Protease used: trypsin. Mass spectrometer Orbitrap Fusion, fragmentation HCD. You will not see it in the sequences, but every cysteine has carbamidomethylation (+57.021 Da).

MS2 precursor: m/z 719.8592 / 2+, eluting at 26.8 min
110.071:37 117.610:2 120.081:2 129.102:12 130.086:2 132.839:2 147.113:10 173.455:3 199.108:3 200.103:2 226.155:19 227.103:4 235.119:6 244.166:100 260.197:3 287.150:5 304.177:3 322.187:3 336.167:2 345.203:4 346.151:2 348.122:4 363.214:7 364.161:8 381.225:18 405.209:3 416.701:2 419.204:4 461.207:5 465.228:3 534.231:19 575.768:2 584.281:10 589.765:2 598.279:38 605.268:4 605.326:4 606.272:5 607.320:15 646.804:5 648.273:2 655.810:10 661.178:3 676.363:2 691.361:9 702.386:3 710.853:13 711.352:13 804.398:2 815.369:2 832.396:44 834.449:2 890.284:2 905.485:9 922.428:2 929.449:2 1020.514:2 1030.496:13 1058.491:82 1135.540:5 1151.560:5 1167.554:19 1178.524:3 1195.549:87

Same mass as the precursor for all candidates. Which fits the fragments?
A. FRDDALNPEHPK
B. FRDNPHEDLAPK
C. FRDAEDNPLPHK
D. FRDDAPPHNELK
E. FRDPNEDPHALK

The answer is FRDDALNPEHPK, option A.

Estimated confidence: 99%
Fragment matches: 110.071 [imm. H] | 120.081 [imm. F] | 129.102 [y(1)-H2O] | 130.086 [y(1)-NH3] | 147.113 [y(1)] | 199.108 [internal-PE-CO] | 226.155 [y(2)-H2O] | 227.103 [internal-PE] | 235.119 [internal-HP] | 244.166 [y(2)] | 287.150 [b(2)-NH3] | 304.177 [b(2)] | 346.151 [internal-PEH-H2O] | 363.214 [y(3)-H2O] | 364.161 [internal-PEH] | 381.225 [y(3)] | 416.701 [b(7) 2+] | 419.204 [b(3)] | 465.228 [b(8) 2+] | 534.231 [b(4)] | 589.765 [b(10)-NH3 2+] | 598.279 [b(10) 2+] | 605.268 [b(5)] | 607.320 [y(5)] | 646.804 [b(11) 2+] | 710.853 [precursor-H2O 2+] | 711.352 [precursor-NH3 2+] | 804.398 [a(7)] | 815.369 [b(7)-NH3] | 832.396 [b(7)] | 834.449 [y(7)] | 905.485 [y(8)] | 929.449 [b(8)] | 1020.514 [y(9)] | 1030.496 [a(9)] | 1058.491 [b(9)] | 1135.540 [y(10)] | 1167.554 [a(10)] | 1178.524 [b(10)-NH3] | 1195.549 [b(10)]